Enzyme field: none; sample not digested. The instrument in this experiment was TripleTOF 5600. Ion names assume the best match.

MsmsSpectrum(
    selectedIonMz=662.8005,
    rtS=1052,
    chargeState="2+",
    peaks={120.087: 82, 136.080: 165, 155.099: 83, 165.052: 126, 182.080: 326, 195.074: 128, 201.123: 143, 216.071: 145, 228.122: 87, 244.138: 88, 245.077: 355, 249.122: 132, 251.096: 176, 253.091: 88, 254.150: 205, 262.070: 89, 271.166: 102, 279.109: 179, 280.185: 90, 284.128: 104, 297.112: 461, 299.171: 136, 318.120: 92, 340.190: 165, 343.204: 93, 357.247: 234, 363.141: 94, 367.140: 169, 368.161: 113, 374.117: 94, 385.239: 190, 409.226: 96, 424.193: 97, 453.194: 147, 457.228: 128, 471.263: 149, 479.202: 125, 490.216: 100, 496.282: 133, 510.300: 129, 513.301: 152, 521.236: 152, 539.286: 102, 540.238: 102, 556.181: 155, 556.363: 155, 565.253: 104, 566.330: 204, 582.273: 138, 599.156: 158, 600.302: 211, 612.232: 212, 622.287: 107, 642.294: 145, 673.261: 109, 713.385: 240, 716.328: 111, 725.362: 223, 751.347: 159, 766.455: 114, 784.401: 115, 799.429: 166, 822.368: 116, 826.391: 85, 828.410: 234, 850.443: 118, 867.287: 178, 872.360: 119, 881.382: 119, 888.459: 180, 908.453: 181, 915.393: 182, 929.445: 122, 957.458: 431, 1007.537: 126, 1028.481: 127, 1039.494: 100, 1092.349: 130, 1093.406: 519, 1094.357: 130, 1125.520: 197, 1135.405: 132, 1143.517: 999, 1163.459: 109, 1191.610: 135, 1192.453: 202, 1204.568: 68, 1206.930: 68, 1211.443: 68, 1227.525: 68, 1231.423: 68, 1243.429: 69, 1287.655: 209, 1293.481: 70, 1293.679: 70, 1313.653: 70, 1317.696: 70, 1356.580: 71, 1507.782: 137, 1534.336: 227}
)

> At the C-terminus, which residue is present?
Tyrosine, written Y.

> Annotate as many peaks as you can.
182.080 y1 +Y | 297.112 y2 +D | 612.232 y5 +DEA | 385.239 b4 | 513.301 b5 +Q | 713.385 b7 +AE | 828.410 b8 +D | 957.458 b9 +E | 1028.481 b10 +A | 1143.517 b11 +D | 1093.406 y10-NH3 | 254.150 b3-H2O | 496.282 b5-NH3 | 566.330 b6-H2O | 1125.520 b11-H2O | 357.247 a4 | 929.445 a9 | 299.171 internal-GLQ | 374.117 internal-EDE

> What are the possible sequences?
ITGLQAEDEADY, probability 99%

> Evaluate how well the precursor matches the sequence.
We calculate m/z 662.7988, so the error is +2.6 ppm.

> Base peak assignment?
The signal at m/z 1143.517 corresponds to b11, namely the first 11 residues (ITGLQAEDEAD), charge 1+.